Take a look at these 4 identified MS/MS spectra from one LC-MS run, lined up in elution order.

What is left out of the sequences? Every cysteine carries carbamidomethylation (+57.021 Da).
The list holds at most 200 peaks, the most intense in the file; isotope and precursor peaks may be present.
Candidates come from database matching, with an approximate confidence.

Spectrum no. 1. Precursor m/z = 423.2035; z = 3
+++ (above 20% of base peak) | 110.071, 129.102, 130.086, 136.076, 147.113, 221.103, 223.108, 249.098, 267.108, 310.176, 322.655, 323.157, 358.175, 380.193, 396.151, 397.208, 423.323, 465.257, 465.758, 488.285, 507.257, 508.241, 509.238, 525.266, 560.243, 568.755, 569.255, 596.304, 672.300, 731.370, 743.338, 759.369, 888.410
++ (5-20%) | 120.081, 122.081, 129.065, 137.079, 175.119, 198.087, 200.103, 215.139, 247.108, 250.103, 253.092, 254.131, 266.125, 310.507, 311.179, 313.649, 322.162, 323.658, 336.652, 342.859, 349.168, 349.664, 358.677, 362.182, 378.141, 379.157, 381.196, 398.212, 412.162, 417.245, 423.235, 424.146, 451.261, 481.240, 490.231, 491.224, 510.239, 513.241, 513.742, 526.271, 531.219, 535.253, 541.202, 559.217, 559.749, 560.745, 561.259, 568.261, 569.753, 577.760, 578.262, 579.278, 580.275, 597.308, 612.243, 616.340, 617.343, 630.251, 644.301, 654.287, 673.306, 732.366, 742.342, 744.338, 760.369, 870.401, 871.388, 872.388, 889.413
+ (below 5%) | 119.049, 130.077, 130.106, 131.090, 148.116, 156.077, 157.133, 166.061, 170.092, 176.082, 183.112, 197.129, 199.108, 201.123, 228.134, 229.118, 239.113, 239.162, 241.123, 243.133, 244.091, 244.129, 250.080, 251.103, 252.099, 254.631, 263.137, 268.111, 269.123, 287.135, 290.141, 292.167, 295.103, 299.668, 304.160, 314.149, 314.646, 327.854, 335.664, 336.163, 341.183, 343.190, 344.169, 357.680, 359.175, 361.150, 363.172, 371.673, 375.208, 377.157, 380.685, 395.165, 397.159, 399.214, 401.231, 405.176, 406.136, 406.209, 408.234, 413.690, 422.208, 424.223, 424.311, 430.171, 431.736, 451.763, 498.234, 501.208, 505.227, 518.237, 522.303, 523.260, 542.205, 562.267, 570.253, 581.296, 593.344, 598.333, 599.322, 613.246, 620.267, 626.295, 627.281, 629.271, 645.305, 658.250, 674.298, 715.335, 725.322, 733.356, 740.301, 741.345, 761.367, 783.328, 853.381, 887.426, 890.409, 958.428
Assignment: LEHQ(+0.98)YAQSYK (almost certain)
Theoretical neutral mass: 1266.5881 Da | Intensity explained: 62% | Order not shown by the fragments: none
Marked peaks:
  147.11 y1
  310.18 y2
  397.21 y3
  199.11 y3^2
  525.27 y4
  263.14 y4^2
  596.30 y5
  759.37 y6
  888.41 y7
  513.24 y8^2
  577.76 y9^2
  243.13 b2
  380.19 b3
  509.24 b4
  672.30 b5
  336.65 b5^2
  743.34 b6
  871.39 b7
  958.43 b8
  129.10 y1-H2O
  130.09 y1-NH3
  292.17 y2-H2O
  507.26 y4-H2O
  508.24 y4-NH3
  254.13 y4-H2O^2
  579.28 y5-NH3
  290.14 y5-NH3^2
  742.34 y6-NH3
  371.67 y6-NH3^2
  870.40 y7-H2O
  568.76 y9-H2O^2
  362.18 b3-H2O
  491.22 b4-H2O
  654.29 b5-H2O
  725.32 b6-H2O
  853.38 b7-H2O
  215.14 a2
  481.24 a4
  644.30 a5
  200.10 internal AQ
  223.11 internal SY-CO
  239.11 internal EH-CO
  249.10 internal EH-H2O
  251.10 internal SY
  267.11 internal EH
  269.12 internal AQS-H2O
  287.14 internal AQS
  378.14 internal EHQ(+0.98)-H2O
  396.15 internal EHQ(+0.98)
  430.17 internal HQ(+0.98)Y
  501.21 internal HQ(+0.98)YA
  559.22 internal EHQ(+0.98)Y
  110.07 Imm-H
  136.08 Imm-Y
  130.11 y1-H2O iso1
  131.09 y1-NH3 iso1
  137.08 Imm-Y iso1
  148.12 y1 iso1
  250.10 internal EH-H2O iso1
  254.63 y4-H2O^2 iso1
  268.11 internal EH iso1
  311.18 y2 iso1
  381.20 b3 iso1
  398.21 y3 iso1
  399.21 y3 iso2
  510.24 b4 iso1
  513.74 y8^2 iso1
  526.27 y4 iso1
  569.26 y9-H2O^2 iso1
  569.75 y9-H2O^2 iso2
  570.25 y9-H2O^2 iso3
  578.26 y9^2 iso1
  597.31 y5 iso1
  645.31 a5 iso1
  673.31 b5 iso1
  744.34 b6 iso1
  760.37 y6 iso1
  761.37 y6 iso2
  872.39 b7 iso1
  889.41 y7 iso1
  890.41 y7 iso2

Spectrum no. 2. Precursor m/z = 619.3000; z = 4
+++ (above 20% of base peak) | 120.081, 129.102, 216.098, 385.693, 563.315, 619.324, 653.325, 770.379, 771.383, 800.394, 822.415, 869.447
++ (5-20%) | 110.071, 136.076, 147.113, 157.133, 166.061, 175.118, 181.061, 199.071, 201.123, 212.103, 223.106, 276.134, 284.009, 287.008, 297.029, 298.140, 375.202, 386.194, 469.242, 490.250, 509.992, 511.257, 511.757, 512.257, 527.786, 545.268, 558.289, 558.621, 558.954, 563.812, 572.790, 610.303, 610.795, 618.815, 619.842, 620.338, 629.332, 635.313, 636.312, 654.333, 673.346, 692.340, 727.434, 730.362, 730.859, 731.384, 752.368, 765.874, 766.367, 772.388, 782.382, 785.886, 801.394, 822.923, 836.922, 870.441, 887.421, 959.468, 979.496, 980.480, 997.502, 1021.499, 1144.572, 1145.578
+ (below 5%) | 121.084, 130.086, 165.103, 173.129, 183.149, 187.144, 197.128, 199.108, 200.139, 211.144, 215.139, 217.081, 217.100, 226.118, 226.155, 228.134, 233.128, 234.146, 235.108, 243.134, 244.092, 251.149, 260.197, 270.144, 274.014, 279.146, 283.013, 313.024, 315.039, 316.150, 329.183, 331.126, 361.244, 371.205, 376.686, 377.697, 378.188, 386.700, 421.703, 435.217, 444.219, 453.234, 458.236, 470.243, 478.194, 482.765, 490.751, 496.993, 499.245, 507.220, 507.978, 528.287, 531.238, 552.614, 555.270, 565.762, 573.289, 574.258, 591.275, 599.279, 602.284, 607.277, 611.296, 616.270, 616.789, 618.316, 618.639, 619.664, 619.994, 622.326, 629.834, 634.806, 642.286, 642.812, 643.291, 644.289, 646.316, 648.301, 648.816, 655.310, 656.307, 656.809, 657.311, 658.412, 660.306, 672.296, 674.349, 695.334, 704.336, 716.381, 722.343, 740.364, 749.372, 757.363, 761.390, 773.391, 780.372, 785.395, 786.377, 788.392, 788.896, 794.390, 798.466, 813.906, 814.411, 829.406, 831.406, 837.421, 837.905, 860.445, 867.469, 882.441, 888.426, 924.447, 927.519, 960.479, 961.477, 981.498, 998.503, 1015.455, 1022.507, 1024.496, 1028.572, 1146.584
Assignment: KPEGGPSFSQDTVFQVPQSSHSK (highly likely)
Theoretical neutral mass: 2473.1874 Da | Intensity explained: 52% | Order not shown by the fragments: K1-P2, E3-G5, P6-S7, P17-Q18
Marked peaks:
  147.11 y1
  234.15 y2
  371.21 y3
  458.24 y4
  545.27 y5
  770.38 y7
  385.69 y7^2
  869.45 y8
  997.50 y9
  1144.57 y10
  572.79 y10^2
  622.33 y11^2
  730.36 y13^2
  794.39 y14^2
  837.91 y15^2
  226.16 b2
  469.24 b5
  653.33 b7
  800.39 b8
  887.42 b9
  444.22 b9^2
  565.76 b11^2
  129.10 y1-H2O
  130.09 y1-NH3
  655.31 y6-H2O
  752.37 y7-H2O
  376.69 y7-H2O^2
  979.50 y9-H2O
  980.48 y9-NH3
  490.25 y9-H2O^2
  785.89 y14-NH3^2
  226.12 b5-H2O^2
  635.31 b7-H2O
  782.38 b8-H2O
  499.25 b10-H2O^2
  607.28 b12-H2O^2
  173.13 internal TV-CO
  197.13 internal VP
  199.07 internal DT-H2O
  200.14 internal QV-CO
  201.12 internal TV
  212.10 internal GGP
  216.10 internal SQ
  217.08 internal DT
  228.13 internal QV
  235.11 internal SF
  244.09 internal QD
  276.13 internal FQ
  298.14 internal DTV-H2O
  316.15 internal DTV
  331.13 internal SQD
  375.20 internal VFQ
  478.19 internal FSQD
  110.07 Imm-H
  120.08 Imm-F
  121.08 Imm-F iso1
  217.10 internal SQ iso1
  386.19 y7^2 iso1
  470.24 b5 iso1
  490.75 y9-H2O^2 iso1
  573.29 y10^2 iso1
  636.31 b7-H2O iso1
  654.33 b7 iso1
  730.86 y13^2 iso1
  771.38 y7 iso1
  772.39 y7 iso2
  773.39 y7 iso3
  801.39 b8 iso1
  888.43 b9 iso1
  998.50 y9 iso1
  1145.58 y10 iso1
  1146.58 y10 iso2

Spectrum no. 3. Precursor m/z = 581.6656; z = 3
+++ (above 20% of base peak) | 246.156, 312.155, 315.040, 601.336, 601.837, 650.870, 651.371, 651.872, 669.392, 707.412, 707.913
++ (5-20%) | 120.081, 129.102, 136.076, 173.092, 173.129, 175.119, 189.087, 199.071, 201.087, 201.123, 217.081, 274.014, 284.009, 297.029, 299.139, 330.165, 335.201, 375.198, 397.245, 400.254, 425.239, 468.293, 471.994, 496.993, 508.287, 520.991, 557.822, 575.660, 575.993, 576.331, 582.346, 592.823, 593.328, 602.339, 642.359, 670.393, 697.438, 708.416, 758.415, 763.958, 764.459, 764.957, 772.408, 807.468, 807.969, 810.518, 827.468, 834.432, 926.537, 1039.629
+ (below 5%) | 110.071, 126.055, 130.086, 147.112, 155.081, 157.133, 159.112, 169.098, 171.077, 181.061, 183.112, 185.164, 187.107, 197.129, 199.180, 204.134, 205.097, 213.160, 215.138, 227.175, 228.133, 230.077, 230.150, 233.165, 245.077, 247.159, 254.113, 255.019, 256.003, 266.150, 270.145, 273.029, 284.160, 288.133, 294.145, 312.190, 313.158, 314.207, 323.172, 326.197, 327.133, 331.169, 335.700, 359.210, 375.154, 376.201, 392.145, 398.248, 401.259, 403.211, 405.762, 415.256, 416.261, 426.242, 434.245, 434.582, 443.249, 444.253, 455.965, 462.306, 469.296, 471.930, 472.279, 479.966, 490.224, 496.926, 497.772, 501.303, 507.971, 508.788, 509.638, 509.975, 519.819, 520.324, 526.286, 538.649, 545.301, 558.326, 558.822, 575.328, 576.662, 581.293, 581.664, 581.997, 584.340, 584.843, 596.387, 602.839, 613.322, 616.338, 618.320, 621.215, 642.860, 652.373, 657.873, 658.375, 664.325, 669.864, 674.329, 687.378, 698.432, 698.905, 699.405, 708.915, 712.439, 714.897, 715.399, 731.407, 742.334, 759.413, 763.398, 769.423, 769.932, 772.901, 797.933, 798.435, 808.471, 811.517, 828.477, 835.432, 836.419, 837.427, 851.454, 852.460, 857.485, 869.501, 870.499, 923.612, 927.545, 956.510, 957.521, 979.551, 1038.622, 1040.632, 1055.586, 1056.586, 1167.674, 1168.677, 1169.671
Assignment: ESLLVSVQRLKDEAR (almost certain)
Theoretical neutral mass: 1741.9686 Da | Intensity explained: 63% | Order not shown by the fragments: none
Marked peaks:
  175.12 y1
  246.16 y2
  375.20 y3
  490.22 y4
  618.32 y5
  731.41 y6
  444.25 y7^2
  508.29 y8^2
  557.82 y9^2
  601.34 y10^2
  650.87 y11^2
  707.41 y12^2
  763.96 y13^2
  509.64 y13^3
  807.47 y14^2
  538.65 y14^3
  217.08 b2
  330.17 b3
  443.25 b4
  869.50 y7-H2O
  592.82 y10-NH3^2
  642.36 y11-NH3^2
  698.91 y12-NH3^2
  199.07 b2-H2O
  312.16 b3-H2O
  425.24 b4-H2O
  189.09 a2
  415.26 a4
  575.66 precursor-H2O^3
  581.66 precursor^3
  159.11 internal VS-CO
  169.10 internal VS-H2O
  173.09 internal EA-CO
  173.13 internal SL-CO
  183.11 internal SL-H2O
  185.16 internal LV-CO
  187.11 internal VS
  199.18 internal LL-CO
  201.09 internal EA
  201.12 internal SL
  213.16 internal LV
  227.18 internal LL
  228.13 internal VQ
  245.08 internal DE
  314.21 internal SLL
  398.25 internal QRL
  247.16 y2 iso1
  313.16 b3-H2O iso1
  331.17 b3 iso1
  376.20 y3 iso1
  426.24 b4-H2O iso1
  508.79 y8^2 iso1
  509.98 y13^3 iso1
  558.33 y9^2 iso1
  558.82 y9^2 iso2
  575.99 precursor-H2O^3 iso1
  576.33 precursor-H2O^3 iso2
  576.66 precursor-H2O^3 iso3
  582.00 precursor^3 iso1
  593.33 y10-NH3^2 iso1
  601.84 y10^2 iso1
  602.34 y10^2 iso2
  602.84 y10^2 iso3
  642.86 y11-NH3^2 iso1
  651.37 y11^2 iso1
  651.87 y11^2 iso2
  652.37 y11^2 iso3
  699.41 y12-NH3^2 iso1
  707.91 y12^2 iso1
  708.42 y12^2 iso2
  708.92 y12^2 iso3
  764.46 y13^2 iso1
  764.96 y13^2 iso2
  807.97 y14^2 iso1
  808.47 y14^2 iso2
  870.50 y7-H2O iso1

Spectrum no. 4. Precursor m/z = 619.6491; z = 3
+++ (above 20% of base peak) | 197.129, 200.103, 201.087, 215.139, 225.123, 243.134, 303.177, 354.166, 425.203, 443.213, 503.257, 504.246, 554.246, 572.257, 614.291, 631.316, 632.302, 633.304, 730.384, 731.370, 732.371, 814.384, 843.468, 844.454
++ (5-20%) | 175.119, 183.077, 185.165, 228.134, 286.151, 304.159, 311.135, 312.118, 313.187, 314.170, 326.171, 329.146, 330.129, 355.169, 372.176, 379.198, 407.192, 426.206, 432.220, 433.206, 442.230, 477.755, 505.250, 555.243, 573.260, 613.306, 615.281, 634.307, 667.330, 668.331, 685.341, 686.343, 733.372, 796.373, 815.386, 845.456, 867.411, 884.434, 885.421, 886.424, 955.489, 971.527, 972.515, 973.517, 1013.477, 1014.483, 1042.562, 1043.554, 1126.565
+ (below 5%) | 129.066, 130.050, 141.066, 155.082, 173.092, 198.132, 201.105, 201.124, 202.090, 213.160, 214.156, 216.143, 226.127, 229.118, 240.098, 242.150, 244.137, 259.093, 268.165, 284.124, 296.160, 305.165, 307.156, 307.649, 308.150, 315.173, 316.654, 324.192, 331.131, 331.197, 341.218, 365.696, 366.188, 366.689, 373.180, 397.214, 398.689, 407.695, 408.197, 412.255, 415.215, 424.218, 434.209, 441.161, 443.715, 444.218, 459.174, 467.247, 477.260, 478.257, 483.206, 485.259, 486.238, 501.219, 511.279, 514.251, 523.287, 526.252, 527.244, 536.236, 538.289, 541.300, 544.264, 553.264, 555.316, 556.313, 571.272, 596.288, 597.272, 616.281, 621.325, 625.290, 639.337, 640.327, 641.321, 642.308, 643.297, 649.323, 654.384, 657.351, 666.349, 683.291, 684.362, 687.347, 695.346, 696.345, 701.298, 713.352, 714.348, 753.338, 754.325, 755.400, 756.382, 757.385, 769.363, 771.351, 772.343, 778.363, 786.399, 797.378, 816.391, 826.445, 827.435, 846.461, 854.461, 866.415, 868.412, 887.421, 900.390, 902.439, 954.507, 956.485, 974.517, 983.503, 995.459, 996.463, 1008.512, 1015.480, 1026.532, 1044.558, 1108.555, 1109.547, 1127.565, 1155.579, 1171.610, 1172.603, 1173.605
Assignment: ELEAELEAQLVQ(+0.98)AEQR (highly likely)
Theoretical neutral mass: 1855.9163 Da | Intensity explained: 71% | Order not shown by the fragments: E1-L2
Marked peaks:
  175.12 y1
  303.18 y2
  432.22 y3
  503.26 y4
  632.30 y5
  316.65 y5^2
  731.37 y6
  366.19 y6^2
  844.45 y7
  972.52 y8
  1043.55 y9
  243.13 b2
  372.18 b3
  443.21 b4
  572.26 b5
  685.34 b6
  814.38 b7
  885.42 b8
  1013.48 b9
  1126.57 b10
  286.15 y2-NH3
  614.29 y5-H2O
  307.65 y5-H2O^2
  713.35 y6-H2O
  826.45 y7-H2O
  954.51 y8-H2O
  955.49 y8-NH3
  477.76 y8-H2O^2
  1026.53 y9-NH3
  225.12 b2-H2O
  354.17 b3-H2O
  425.20 b4-H2O
  554.25 b5-H2O
  667.33 b6-H2O
  796.37 b7-H2O
  867.41 b8-H2O
  1108.56 b10-H2O
  215.14 a2
  544.26 a5
  657.35 a6
  173.09 internal EA-CO
  183.08 internal EA-H2O
  185.17 internal LV-CO
  200.10 internal AQ
  201.09 internal EA
  201.12 internal VQ(+0.98)-CO
  213.16 internal LV
  214.16 internal QL-CO
  229.12 internal VQ(+0.98)
  242.15 internal QL
  296.16 internal LEA-H2O
  311.14 internal EAQ-H2O
  312.12 internal EAE-H2O
  313.19 internal AQL
  314.17 internal LEA
  329.15 internal EAQ
  330.13 internal EAE
  341.22 internal QLV
  412.26 internal AQLV
  442.23 internal LEAQ
  201.11 internal AQ iso1
  202.09 internal EA iso1
  216.14 a2 iso1
  226.13 b2-H2O iso1
  244.14 b2 iso1
  308.15 y5-H2O^2 iso1
  315.17 internal LEA iso1
  331.13 internal EAE iso1
  355.17 b3-H2O iso1
  366.69 y6^2 iso1
  373.18 b3 iso1
  426.21 b4-H2O iso1
  444.22 b4 iso1
  478.26 y8-H2O^2 iso1
  573.26 b5 iso1
  633.30 y5 iso1
  634.31 y5 iso2
  668.33 b6-H2O iso1
  686.34 b6 iso1
  687.35 b6 iso2
  732.37 y6 iso1
  733.37 y6 iso2
  797.38 b7-H2O iso1
  815.39 b7 iso1
  816.39 b7 iso2
  845.46 y7 iso1
  846.46 y7 iso2
  868.41 b8-H2O iso1
  886.42 b8 iso1
  887.42 b8 iso2
  956.49 y8-NH3 iso1
  973.52 y8 iso1
  974.52 y8 iso2
  1014.48 b9 iso1
  1015.48 b9 iso2
  1044.56 y9 iso1
  1127.57 b10 iso1

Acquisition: The origin of the sample is Homo sapiens. For digestion, trypsin was used. Fragmentation technique: HCD.